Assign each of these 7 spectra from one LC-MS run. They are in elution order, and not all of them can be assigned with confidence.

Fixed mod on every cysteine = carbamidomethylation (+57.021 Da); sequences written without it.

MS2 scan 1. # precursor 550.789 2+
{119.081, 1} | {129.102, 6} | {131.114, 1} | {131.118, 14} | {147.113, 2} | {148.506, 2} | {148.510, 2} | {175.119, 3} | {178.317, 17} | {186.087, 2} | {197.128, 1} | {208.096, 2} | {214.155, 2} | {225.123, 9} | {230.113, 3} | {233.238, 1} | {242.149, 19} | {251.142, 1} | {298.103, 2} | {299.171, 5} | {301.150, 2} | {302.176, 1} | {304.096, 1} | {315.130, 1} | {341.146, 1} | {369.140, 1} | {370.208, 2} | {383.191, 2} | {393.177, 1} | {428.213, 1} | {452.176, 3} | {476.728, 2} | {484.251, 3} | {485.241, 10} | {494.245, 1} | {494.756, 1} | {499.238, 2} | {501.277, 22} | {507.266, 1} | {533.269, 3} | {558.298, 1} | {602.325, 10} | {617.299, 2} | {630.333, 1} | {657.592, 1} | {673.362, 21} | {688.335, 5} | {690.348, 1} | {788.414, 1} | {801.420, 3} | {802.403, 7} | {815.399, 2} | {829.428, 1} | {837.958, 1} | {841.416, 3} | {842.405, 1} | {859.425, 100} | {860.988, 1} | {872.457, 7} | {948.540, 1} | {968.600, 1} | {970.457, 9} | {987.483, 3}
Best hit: LQGEATPQTR (high)
Peak assignments:
- 175.119: y1 +R
- 501.277: y4 +PQT
- 602.325: y5 +T
- 673.362: y6 +A
- 802.403: y7 +E
- 859.425: y8 +G
- 987.483: y9 +Q
- 494.245: y9(2+)
- 242.149: b2 +LQ
- 299.171: b3 +G
- 428.213: b4 +E
- 484.251: y4-17
- 841.416: y8-18
- 842.405: y8-17
- 970.457: y9-17
- 485.241: y9-18(2+)
- 225.123: b2-17
- 214.155: a2
- 186.087: internal QG
- 230.113: internal QT
- 315.130: internal QGE

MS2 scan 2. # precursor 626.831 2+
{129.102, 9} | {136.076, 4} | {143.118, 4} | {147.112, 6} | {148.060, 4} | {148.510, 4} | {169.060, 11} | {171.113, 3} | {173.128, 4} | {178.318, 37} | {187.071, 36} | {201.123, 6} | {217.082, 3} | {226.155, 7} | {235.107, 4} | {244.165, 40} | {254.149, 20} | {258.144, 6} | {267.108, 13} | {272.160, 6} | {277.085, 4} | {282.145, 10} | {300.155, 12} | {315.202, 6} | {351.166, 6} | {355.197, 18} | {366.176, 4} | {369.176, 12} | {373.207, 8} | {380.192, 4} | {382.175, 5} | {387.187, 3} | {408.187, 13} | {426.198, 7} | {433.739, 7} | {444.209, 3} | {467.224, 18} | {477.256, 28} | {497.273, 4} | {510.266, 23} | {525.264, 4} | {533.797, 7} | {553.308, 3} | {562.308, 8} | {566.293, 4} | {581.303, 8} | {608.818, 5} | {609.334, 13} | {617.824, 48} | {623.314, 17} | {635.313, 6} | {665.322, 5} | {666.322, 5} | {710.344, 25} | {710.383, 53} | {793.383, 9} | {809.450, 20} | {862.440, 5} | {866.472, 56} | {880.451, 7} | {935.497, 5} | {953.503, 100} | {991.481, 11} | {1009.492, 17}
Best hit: EGISGVTVHEPK (medium); EGLSGVTVHEPK (very low)
Peak assignments for the first candidate:
- 147.112: y1 +K
- 244.165: y2 +P
- 373.207: y3 +E
- 510.266: y4 +H
- 609.334: y5 +V
- 710.383: y6 +T
- 809.450: y7 +V
- 866.472: y8 +G
- 433.739: y8(2+)
- 953.503: y9 +S
- 477.256: y9(2+)
- 533.797: y10(2+) +I
- 562.308: y11(2+) +G
- 187.071: b2 +EG
- 300.155: b3 +I
- 387.187: b4 +S
- 444.209: b5 +G
- 880.451: b9
- 1009.492: b10 +E
- 129.102: y1-18
- 226.155: y2-18
- 355.197: y3-18
- 935.497: y9-18
- 553.308: y11-18(2+)
- 169.060: b2-18
- 282.145: b3-18
- 369.176: b4-18
- 426.198: b5-18
- 525.264: b6-18
- 862.440: b9-18
- 991.481: b10-18
- 272.160: a3
- 617.824: precursor-18(2+)
- 143.118: internal GI-28
- 171.113: internal GI
- 173.128: internal IS-28
- 201.123: internal IS
- 258.144: internal GIS
- 267.108: internal HE
- 366.176: internal VHE
- 467.224: internal TVHE

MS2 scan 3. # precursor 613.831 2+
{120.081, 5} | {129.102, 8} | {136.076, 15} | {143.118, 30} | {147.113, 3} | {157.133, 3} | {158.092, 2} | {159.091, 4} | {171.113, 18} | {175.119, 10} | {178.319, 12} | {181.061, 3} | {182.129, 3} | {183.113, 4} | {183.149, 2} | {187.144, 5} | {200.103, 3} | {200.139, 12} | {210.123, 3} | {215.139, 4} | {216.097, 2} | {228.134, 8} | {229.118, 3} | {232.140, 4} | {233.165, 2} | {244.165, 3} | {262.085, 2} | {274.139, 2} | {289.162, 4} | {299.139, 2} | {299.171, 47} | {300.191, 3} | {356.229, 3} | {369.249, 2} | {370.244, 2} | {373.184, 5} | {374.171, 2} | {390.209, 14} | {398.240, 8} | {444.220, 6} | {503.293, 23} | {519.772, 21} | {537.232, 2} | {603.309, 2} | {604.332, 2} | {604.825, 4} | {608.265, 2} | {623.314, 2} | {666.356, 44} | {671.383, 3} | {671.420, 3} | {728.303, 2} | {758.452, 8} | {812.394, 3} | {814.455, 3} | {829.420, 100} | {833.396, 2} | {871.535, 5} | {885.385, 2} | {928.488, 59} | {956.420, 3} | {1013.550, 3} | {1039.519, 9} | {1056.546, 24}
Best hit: GIQVYYLTNR (high)
Peak assignments:
- 175.119: y1 +R
- 289.162: y2 +N
- 390.209: y3 +T
- 503.293: y4 +L
- 666.356: y5 +Y
- 829.420: y6 +Y
- 928.488: y7 +V
- 1056.546: y8 +Q
- 171.113: b2 +GI
- 299.171: b3 +Q
- 398.240: b4 +V
- 158.092: y1-17
- 373.184: y3-17
- 812.394: y6-17
- 1039.519: y8-17
- 519.772: y8-18(2+)
- 143.118: a2
- 370.244: a4
- 604.825: precursor-18(2+)
- 187.144: internal LT-28
- 200.139: internal QV-28
- 215.139: internal LT
- 216.097: internal TN
- 228.134: internal QV
- 136.076: immonium Y

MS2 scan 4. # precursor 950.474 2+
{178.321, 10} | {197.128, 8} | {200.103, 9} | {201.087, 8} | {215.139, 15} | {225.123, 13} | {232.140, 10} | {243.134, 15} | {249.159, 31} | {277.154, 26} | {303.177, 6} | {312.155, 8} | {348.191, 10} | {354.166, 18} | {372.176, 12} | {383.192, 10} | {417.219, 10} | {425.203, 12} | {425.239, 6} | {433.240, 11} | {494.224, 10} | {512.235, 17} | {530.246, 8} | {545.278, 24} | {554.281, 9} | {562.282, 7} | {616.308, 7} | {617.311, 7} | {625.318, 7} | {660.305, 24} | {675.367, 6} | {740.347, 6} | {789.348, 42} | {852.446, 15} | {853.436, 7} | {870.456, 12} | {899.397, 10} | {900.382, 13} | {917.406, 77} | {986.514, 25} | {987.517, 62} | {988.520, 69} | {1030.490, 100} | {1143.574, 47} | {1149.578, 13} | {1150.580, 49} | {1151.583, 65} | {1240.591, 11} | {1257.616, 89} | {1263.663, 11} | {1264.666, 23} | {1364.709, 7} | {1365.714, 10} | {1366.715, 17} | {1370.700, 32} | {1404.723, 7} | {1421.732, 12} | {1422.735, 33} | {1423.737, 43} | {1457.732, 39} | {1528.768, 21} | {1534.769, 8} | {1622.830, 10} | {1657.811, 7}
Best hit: ELEASLNLLQEDQNAGR (high)
Peak assignments:
- 232.140: y2 +GR
- 303.177: y3 +A
- 417.219: y4 +N
- 545.278: y5 +Q
- 660.305: y6 +D
- 789.348: y7 +E
- 917.406: y8 +Q
- 1030.490: y9 +L
- 1143.574: y10 +L
- 1257.616: y11 +N
- 1370.700: y12 +L
- 1457.732: y13 +S
- 1528.768: y14 +A
- 1657.811: y15 +E
- 243.134: b2 +EL
- 372.176: b3 +E
- 530.246: b5 +AS
- 870.456: b8 +LNL
- 899.397: y8-18
- 900.382: y8-17
- 1240.591: y11-17
- 225.123: b2-18
- 354.166: b3-18
- 425.203: b4-18
- 512.235: b5-18
- 625.318: b6-18
- 740.347: b7-17
- 852.446: b8-18
- 853.436: b8-17
- 215.139: a2
- 201.087: internal EA

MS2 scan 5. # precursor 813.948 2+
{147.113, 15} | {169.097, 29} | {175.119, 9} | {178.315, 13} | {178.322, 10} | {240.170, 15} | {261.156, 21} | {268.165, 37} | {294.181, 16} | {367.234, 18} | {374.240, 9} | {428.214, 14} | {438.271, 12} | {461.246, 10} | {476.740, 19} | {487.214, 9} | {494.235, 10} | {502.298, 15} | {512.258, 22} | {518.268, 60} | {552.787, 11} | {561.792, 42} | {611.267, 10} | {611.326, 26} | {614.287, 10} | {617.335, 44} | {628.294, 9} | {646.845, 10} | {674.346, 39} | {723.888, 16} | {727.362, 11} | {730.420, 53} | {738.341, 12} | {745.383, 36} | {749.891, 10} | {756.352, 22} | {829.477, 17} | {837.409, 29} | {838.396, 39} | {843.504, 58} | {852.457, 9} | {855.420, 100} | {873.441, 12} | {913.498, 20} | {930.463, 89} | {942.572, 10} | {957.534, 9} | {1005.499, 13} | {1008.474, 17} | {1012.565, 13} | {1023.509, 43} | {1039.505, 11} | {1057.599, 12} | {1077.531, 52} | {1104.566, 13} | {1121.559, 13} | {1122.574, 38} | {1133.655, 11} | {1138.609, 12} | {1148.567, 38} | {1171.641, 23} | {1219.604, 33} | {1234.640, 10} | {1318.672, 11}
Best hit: HGDALSLADQILVFK (fairly high)
Peak assignments:
- 147.113: y1 +K
- 294.181: y2 +F
- 1133.655: y10
- 494.235: b5
- 1008.474: b10
- 1121.559: b11 +I
- 1234.640: b12 +L

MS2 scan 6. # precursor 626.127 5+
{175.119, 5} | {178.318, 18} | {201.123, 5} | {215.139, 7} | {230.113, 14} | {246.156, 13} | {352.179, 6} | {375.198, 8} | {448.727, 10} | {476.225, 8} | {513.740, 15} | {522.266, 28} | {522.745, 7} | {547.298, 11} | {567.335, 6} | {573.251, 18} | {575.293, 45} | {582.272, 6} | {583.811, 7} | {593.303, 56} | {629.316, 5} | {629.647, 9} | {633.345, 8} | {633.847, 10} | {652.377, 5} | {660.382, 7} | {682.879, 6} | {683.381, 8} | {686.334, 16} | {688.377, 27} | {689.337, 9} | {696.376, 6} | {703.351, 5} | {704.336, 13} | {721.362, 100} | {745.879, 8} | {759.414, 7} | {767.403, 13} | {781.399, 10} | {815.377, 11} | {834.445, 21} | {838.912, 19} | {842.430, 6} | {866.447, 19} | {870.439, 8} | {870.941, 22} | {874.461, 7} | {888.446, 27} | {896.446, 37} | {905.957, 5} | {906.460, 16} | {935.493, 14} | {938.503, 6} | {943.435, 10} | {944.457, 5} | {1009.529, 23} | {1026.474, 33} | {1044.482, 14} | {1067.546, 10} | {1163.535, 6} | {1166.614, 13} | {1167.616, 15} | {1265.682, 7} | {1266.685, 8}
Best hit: ADRVPLDELLTQVDALTLHCPLNEHTR (high)
Peak assignments:
- 175.119: y1 +R
- 866.447: y7
- 1026.474: y8 +C
- 513.740: y8(2+)
- 1163.535: y9 +H
- 582.272: y9(2+)
- 689.337: y11(2+) +TL
- 745.879: y12(2+) +L
- 781.399: y13(2+) +A
- 838.912: y14(2+) +D
- 888.446: y15(2+) +V
- 652.377: b6
- 767.403: b7 +D
- 896.446: b8 +E
- 448.727: b8(2+)
- 1009.529: b9 +L
- 522.266: b5-17
- 375.198: b7-18(2+)
Likely also present: RDGFVIAGGGGM[Oxidation]VVVEELEHALAR/4 at m/z 625.33, with y2 246.156, b4 476.225, y5 567.335, b5 575.293, b6 688.377, y6 696.376, b7 759.414, y8 938.503, y9 1067.546, y10 1166.614, y11 1265.682

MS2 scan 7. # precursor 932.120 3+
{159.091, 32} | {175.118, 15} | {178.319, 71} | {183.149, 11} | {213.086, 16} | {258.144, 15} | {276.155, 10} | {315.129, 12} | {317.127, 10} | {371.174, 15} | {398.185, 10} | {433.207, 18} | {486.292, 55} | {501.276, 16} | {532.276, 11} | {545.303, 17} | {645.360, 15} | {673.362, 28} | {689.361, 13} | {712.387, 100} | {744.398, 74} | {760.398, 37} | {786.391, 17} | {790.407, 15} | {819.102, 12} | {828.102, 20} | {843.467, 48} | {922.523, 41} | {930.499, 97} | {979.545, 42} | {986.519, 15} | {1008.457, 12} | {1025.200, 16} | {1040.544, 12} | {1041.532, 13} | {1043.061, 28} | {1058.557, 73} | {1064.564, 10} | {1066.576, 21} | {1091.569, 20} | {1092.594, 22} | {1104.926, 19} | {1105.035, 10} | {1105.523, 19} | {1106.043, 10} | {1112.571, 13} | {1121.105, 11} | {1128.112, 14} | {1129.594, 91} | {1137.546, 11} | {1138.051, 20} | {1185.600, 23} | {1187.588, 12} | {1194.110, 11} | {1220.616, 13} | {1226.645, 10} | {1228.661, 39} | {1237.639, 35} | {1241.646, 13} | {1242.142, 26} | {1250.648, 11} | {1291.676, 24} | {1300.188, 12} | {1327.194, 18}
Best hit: LGFDLVGYGCTTCIGNSGPLPEPIEK (low); IGFDLVGYGCTTCIGNSGPLPEPIEK (low)
Peak assignments for the first candidate:
- 276.155: y2 +EK
- 486.292: y4 +PI
- 712.387: y6 +PE
- 922.523: y8 +PL
- 979.545: y9 +G
- 1066.576: y10 +S
- 1237.639: y12 +GN
- 433.207: b4
- 645.360: b6 +LV
- 258.144: y2-18
- 1220.616: y12-17

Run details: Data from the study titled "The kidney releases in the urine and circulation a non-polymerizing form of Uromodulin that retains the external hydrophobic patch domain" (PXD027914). Conditions of this sample: organism: Homo sapiens; method: Orbitrap Fusion Lumos, trypsin digest, EThcD. Proteolysis: trypsin. Fragmentation used: HCD.